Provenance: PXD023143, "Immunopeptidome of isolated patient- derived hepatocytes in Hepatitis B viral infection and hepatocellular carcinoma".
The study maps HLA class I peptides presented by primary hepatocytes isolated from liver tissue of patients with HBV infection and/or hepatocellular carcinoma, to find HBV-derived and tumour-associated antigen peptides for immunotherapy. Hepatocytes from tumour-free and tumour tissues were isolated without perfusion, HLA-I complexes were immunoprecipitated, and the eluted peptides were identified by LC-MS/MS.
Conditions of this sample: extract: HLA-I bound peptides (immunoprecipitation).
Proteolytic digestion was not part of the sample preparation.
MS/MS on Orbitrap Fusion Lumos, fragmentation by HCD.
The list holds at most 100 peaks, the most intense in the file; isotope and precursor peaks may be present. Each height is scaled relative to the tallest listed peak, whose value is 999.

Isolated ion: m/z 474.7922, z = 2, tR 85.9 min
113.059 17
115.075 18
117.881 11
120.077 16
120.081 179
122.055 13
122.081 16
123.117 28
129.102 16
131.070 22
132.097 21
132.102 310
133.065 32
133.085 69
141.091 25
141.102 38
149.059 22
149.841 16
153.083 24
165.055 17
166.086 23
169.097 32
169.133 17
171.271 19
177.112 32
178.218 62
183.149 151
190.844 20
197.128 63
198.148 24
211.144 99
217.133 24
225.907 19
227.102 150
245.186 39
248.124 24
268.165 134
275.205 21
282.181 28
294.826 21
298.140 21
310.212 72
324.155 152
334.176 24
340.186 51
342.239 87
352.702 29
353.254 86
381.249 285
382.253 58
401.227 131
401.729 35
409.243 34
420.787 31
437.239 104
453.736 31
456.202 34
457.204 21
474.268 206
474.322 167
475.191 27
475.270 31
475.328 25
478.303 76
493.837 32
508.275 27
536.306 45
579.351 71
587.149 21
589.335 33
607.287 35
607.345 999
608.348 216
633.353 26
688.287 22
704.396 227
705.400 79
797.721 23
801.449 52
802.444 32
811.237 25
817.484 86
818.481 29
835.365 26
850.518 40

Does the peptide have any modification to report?
No, none to report.

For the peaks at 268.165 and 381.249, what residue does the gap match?
The observed gap, 113.084, agrees with the residue mass of leucine or isoleucine (L/I), 113.084.

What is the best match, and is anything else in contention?
- APVLPEPIL: 0.95

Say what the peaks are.
m/z 132.102: y1
m/z 141.102: a2
m/z 169.097: b2
m/z 169.133: internal PV-CO
m/z 183.149: internal LP-CO
m/z 197.128: internal PV
m/z 211.144: internal LP
m/z 227.102: internal PE
m/z 245.186: y2
m/z 268.165: b3
m/z 310.212: internal PVL
m/z 324.155: internal PEP
m/z 340.186: internal LPE
m/z 342.239: y3
m/z 353.254: a4
m/z 381.249: b4
m/z 382.253: b4 13C
m/z 437.239: internal LPEP
m/z 478.303: b5
m/z 536.306: internal PVLPE
m/z 579.351: a6
m/z 589.335: b6-H2O
m/z 607.345: b6
m/z 608.348: b6 13C
m/z 704.396: b7
m/z 705.400: b7 13C
m/z 817.484: b8
m/z 818.481: b8 13C

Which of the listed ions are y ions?
y1, y2 and y3.

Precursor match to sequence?
From the calculated m/z, 474.7919, an error of +0.7 ppm follows.

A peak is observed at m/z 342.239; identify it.
The peak at m/z 342.239 comes from y3, that is, the last 3 residues (PIL), charge 1+.